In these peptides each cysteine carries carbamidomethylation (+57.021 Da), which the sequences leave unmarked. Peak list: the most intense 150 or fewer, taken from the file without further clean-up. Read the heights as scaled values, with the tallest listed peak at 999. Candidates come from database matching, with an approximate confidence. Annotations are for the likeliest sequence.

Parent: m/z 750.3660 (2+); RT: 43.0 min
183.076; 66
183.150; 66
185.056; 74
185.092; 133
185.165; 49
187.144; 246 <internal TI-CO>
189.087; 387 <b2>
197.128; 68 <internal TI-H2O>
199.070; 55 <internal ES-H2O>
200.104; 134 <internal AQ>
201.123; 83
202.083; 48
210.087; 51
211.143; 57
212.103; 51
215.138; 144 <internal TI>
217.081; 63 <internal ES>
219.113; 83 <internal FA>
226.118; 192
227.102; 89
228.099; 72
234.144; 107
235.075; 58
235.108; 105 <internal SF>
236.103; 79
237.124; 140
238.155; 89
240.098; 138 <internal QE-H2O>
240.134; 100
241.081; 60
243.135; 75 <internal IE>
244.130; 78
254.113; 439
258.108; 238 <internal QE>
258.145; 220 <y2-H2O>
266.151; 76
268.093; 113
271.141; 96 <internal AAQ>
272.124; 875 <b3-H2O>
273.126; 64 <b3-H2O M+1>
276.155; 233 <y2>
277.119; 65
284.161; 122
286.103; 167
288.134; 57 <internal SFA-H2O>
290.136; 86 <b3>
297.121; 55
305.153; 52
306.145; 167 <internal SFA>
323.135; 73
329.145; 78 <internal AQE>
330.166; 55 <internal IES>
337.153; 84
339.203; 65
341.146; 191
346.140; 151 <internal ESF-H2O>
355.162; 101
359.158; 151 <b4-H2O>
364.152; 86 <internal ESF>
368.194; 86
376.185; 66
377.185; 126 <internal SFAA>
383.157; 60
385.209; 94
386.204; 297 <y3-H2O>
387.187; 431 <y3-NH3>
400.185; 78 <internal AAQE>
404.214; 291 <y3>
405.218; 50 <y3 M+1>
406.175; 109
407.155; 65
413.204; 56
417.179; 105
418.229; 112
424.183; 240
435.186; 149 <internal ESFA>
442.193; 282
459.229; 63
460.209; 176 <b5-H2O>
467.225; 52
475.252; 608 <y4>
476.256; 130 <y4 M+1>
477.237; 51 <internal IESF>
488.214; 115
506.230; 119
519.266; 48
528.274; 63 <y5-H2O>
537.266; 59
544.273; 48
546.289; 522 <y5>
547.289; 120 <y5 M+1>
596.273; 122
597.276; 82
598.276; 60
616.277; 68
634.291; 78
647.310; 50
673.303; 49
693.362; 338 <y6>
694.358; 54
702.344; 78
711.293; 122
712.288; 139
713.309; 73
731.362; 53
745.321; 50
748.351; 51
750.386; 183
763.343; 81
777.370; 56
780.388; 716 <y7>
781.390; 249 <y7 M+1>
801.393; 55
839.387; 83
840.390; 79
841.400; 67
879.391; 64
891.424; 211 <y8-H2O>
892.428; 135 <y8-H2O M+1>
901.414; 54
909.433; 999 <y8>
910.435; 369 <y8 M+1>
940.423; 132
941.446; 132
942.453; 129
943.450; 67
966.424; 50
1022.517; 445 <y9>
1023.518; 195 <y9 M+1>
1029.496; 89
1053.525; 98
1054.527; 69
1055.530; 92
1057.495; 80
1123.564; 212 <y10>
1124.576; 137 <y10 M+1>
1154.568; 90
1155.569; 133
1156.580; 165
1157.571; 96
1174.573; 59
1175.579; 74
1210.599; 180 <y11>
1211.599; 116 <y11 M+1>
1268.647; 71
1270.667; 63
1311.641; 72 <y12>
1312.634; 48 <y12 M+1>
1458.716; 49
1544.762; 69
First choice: STTSTIESFAAQEK
Estimated confidence: 0.99
Close rivals: n/a
Mods: none; Monoisotopic mass: 1498.7151 Da; Precursor mass error: +1.6 ppm; Share of listed intensity explained: 57%; Backbone bonds with an ion: 11 of 13; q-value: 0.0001; Residues the ladder does not order: S1-T2, E13-K14

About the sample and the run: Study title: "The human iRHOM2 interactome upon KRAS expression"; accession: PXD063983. The sample analysed here came from Homo sapiens. The sample: material: cells (anti-HA immunoprecipitate); genotype: HA-iRhom2 wild type; treatment: GFP control; medium: DMEM high glucose with 10% FBS; extract: anti-HA pull-down, on-bead tryptic digest. The digest was prepared with trypsin. These are HCD spectra acquired on Q Exactive.